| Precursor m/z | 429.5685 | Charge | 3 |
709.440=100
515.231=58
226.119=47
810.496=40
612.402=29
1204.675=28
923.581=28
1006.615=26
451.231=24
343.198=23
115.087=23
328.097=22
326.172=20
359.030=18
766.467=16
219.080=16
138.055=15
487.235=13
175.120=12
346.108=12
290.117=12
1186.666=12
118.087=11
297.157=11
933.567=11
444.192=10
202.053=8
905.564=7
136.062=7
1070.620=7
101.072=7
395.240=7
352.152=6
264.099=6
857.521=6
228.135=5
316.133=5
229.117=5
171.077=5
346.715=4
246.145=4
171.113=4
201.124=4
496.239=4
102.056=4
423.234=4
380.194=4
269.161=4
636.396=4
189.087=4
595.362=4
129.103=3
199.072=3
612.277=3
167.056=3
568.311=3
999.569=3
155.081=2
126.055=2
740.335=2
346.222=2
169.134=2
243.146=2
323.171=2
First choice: ESM[Oxidation]LTPPIARR
Posterior probability: 99%
Not ruled out: none
Matched intensity: 35%
Protein match: Fanconi anemia group D2 protein (FANCD2, Q9BXW9)
Residues: 977-987
Taxon: Homo sapiens
Observed mass: 1285.684 Da
Order taken from the database: E1-S2, P7-R10
Assignments: {"a1": 102.056, "y1": 175.120, "a2": 189.087, "b2-H2O": 199.072, "b3-H2O": 346.108, "y6-NH3 2+": 346.715, "y5-NH3": 595.362, "y5": 612.402, "y6": 709.440, "y7": 810.496, "y8-H2O": 905.564, "y8": 923.581, "y9-CH4SO": 1006.615, "y9": 1070.620}

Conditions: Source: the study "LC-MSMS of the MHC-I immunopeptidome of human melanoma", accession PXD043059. The origin of the sample is Homo sapiens. Recorded for this sample: extract: MHC class I immunoprecipitated peptides. Proteolytic digestion was not part of the sample preparation. Measurements were performed with orbitrap as the instrument.